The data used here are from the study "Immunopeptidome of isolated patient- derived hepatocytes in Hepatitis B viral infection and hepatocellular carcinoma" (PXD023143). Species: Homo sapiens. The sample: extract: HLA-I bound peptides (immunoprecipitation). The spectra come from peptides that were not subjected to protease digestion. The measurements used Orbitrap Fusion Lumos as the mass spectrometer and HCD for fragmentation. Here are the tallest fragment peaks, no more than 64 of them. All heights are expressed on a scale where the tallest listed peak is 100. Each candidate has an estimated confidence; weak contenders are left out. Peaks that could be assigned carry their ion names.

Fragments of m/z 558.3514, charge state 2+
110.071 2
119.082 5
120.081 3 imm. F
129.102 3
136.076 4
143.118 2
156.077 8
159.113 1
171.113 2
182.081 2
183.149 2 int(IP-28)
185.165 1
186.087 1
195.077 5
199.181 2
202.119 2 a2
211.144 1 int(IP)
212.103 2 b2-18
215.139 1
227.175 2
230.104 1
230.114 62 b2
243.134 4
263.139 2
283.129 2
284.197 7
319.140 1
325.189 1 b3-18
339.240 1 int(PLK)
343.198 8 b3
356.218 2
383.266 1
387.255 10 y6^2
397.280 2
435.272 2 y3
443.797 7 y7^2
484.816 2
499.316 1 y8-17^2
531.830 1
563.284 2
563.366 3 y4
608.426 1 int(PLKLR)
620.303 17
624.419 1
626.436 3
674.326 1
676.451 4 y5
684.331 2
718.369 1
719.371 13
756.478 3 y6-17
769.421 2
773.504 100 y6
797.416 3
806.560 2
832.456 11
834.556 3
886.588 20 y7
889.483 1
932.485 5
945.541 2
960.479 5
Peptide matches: {"TQIPLKLRF": "high"}
Formula: C53H90N14O12 | Calculated monoisotopic mass: 1114.6863 Da | Precursor mass error: +1.8 ppm | Cleavages seen: 5 of 8 | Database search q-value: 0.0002 | From protein: Cytochrome P450 3A7 (CYP3A7, P24462) | Residues: 471-479 | Species: Homo sapiens